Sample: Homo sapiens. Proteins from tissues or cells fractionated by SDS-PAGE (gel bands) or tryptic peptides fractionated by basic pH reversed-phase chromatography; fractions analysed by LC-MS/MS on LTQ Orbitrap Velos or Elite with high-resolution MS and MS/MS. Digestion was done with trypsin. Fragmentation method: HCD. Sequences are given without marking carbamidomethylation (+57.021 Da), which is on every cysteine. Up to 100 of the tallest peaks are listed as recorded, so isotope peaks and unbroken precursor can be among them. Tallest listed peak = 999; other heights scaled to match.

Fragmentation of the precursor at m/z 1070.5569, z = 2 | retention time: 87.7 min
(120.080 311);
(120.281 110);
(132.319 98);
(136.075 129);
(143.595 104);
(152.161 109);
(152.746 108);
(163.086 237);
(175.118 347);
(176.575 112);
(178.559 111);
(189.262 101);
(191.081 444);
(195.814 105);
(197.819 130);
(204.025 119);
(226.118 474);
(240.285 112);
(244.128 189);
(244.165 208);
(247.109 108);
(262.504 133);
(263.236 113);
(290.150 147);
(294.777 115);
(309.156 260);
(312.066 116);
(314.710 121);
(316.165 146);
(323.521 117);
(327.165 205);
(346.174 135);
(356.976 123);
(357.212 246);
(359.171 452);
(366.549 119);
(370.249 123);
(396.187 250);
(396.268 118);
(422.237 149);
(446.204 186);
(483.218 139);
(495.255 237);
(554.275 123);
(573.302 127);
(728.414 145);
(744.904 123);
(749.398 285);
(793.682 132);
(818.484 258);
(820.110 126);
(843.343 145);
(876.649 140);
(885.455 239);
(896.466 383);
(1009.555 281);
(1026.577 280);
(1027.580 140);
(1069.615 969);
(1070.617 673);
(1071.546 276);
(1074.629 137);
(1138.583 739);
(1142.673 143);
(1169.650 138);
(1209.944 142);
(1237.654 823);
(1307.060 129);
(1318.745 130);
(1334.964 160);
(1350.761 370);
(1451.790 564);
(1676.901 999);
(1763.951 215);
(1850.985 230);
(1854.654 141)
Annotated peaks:
ion	m/z
y1	175.118
y6	749.398
y7	896.466
y8	1009.555
y9	1138.583
y10	1237.654
y11	1350.761
y12	1451.790
y14	1676.901
y15	1763.951
y16	1850.985
b1	191.081
b2	290.150
b3-H2O	359.171
b4-H2O	446.204
b8-H2O	885.455
a1	163.086
int. PQ	226.118
int. PQT-H2O	309.156
int. PQT	327.165
immonium F	120.080
Best candidate: (carb)-FVSSPQTIVELFFQEVAR
ID confidence: 99%
Modifications: carbamylation on the N-terminus
Precursor mass error: -0.4 ppm
Backbone bonds with an ion: 12 of 17
Protein match: Nuclear pore complex protein Nup160 (NUP160, Q12769)